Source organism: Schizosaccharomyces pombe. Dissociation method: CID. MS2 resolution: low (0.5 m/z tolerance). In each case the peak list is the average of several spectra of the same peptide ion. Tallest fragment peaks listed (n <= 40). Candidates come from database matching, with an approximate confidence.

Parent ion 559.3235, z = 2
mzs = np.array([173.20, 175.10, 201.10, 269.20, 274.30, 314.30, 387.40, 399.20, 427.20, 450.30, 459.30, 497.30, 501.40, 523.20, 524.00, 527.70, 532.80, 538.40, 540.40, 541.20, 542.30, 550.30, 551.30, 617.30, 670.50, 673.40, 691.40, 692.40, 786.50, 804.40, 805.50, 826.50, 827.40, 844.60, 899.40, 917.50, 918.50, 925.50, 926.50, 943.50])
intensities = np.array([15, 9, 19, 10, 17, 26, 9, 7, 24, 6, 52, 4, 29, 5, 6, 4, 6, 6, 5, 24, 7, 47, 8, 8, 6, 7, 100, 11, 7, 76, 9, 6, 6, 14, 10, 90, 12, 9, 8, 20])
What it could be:
* AEILM(ox)IQKR, 98%
PTMs: oxidation on M5 | Formula: C48H88N14O14S | Theoretical neutral mass: 1116.6325 Da | Share of listed intensity explained: 73% | Bonds covered: 5 of 8 | Protein: Histone acetyltransferase mst1 (mst1, O94446) | Species: Schizosaccharomyces pombe | Order not shown by the fragments: M5-K8
Annotation:
173.20: a2
175.10: y1
201.10: b2
314.30: b3
399.20: a4
427.20: b4
459.30: y7^2
524.00: y8^2
550.30: prec-H2O^2
673.40: y5-H2O
691.40: y5
692.40: y5 isotope
786.50: y6-H2O
804.40: y6
805.50: y6 isotope
917.50: y7
918.50: y7 isotope
925.50: b8-H2O
943.50: b8